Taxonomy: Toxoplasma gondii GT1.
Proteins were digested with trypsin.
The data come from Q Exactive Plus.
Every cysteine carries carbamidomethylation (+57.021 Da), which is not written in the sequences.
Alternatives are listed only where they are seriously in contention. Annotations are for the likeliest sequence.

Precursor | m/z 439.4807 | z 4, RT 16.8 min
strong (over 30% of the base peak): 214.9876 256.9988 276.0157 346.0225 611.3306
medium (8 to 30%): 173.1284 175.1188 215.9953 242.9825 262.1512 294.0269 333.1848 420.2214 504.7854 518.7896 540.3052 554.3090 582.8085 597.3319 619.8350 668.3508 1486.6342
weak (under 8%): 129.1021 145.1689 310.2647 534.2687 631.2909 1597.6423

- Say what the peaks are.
  175.1188 y1; 262.1512 y2; 333.1848 y3; 420.2214 y4; 534.2687 y5; 518.7896 b9^2; 554.3090 b10^2; 582.8085 b11^2; 611.3306 b12^2; 668.3508 b13^2; 631.2909 y7-NH3

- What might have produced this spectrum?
  QRVPQRPSSAGGNSASR
P(correct): 0.99

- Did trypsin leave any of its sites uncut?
  Yes; the enzyme missed 1, after R2.

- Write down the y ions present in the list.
  y1, y2, y3, y4 and y5.

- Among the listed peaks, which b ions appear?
  b9, b10, b11, b12 and b13.